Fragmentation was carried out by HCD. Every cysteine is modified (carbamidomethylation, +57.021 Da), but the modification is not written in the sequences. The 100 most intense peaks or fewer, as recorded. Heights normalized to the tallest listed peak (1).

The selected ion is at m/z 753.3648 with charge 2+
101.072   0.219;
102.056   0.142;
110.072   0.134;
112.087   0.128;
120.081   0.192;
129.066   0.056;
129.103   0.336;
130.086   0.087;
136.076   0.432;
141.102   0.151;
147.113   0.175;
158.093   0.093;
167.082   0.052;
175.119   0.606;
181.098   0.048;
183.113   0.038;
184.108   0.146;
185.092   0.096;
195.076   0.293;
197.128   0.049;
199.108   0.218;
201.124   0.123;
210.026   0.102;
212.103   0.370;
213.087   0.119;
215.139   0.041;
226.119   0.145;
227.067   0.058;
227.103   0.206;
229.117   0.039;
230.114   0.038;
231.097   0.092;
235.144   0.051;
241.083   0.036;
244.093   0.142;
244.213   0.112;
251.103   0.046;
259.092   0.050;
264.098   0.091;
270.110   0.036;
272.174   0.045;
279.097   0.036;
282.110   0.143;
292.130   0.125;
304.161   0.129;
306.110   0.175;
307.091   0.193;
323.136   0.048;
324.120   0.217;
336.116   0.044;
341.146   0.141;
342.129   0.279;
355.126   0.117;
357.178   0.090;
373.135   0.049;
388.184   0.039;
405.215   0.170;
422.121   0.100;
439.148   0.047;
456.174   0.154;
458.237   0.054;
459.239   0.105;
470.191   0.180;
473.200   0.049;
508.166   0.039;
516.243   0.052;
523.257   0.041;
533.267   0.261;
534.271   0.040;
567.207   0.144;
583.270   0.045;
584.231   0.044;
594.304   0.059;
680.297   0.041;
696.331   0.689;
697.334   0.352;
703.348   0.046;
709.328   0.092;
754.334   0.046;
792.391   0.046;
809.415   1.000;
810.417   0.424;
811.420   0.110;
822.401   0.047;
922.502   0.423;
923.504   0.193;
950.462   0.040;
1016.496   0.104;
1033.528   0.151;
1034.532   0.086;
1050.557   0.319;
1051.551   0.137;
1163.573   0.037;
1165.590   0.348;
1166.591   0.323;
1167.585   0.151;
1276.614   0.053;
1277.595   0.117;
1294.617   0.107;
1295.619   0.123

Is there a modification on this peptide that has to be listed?
No reportable modification.

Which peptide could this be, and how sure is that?
1) NPEDQILYQTER | confident

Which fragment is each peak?
immonium Q 101.07
immonium E 102.06
immonium R-NH3 112.09
immonium Y 136.08
y1-NH3 158.09
y1 175.12
a2 184.11
b2-NH3 195.08
int(PE-CO) 199.11
b2 212.10
int(TE-H2O) 213.09
int(PE) 227.10
int(QT) 230.11
int(TE) 231.10
int(DQ) 244.09
int(YQ) 292.13
y2 304.16
b3-H2O 323.14
b3-NH3 324.12
b3 341.15
int(PED) 342.13
int(EDQ-H2O) 355.13
int(DQI) 357.18
int(EDQ) 373.14
y3-NH3 388.18
int(LYQ) 405.22
b4-NH3 439.15
b4 456.17
int(PEDQ) 470.19
y4-NH3 516.24
y4 533.27
y4 iso1 534.27
b5-NH3 567.21
int(PEDQI) 583.27
b5 584.23
b6-NH3 680.30
y5 696.33
y5 iso1 697.33
b7-H2O 792.39
y6 809.42
y6 iso1 810.42
y6 iso2 811.42
y7 922.50
y7 iso1 923.50
y8-NH3 1033.53
y8-NH3 iso1 1034.53
y8 1050.56
y8 iso1 1051.55
y9 1165.59
y9 iso1 1166.59
y9 iso2 1167.59
y10-H2O 1276.61
y10-NH3 1277.60
y10 1294.62
y10 iso1 1295.62

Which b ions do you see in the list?
b2, b3, b4 and b5.